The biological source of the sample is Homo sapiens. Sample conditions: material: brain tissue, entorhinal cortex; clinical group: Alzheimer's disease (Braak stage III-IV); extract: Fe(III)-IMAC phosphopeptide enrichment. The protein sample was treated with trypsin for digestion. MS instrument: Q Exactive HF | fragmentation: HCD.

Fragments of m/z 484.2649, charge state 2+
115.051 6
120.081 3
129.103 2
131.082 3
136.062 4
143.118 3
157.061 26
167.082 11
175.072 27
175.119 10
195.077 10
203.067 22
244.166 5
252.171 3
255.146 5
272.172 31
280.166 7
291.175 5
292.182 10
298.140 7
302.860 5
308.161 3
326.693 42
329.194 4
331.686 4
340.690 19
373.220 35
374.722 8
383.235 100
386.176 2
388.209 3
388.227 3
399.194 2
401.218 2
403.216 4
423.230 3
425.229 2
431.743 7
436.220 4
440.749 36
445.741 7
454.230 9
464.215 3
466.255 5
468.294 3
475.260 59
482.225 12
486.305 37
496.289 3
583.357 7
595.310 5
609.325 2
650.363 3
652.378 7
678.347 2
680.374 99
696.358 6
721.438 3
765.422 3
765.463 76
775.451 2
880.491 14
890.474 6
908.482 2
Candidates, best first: {"SDIS(-18.01)PLTPR": "90%"}
Mods: dehydration on S4
Calculated monoisotopic mass: 966.5134 Da
Precursor mass error: +1.9 ppm
Measured neutral mass: 966.515 Da
Stretches of unproven order: none
Fragment matches: [(167.082, "int(S(-18.01)P)"), (175.072, "a2"), (175.119, "y1"), (203.067, "b2"), (255.146, "y2-17"), (272.172, "y2"), (280.166, "int(IS(-18.01)P)"), (292.182, "y5^2+"), (298.140, "b3-18"), (326.693, "y6^2+"), (373.220, "y3"), (374.722, "y7-17^2+"), (383.235, "y7^2+"), (431.743, "y8-18^2+"), (440.749, "y8^2+"), (454.230, "a5"), (464.215, "b5-18"), (468.294, "y4-18"), (475.260, "precursor-18^2+"), (482.225, "b5"), (486.305, "y4"), (583.357, "y5"), (595.310, "b6"), (652.378, "y6"), (678.347, "b7-18"), (696.358, "b7"), (765.463, "y7"), (880.491, "y8")]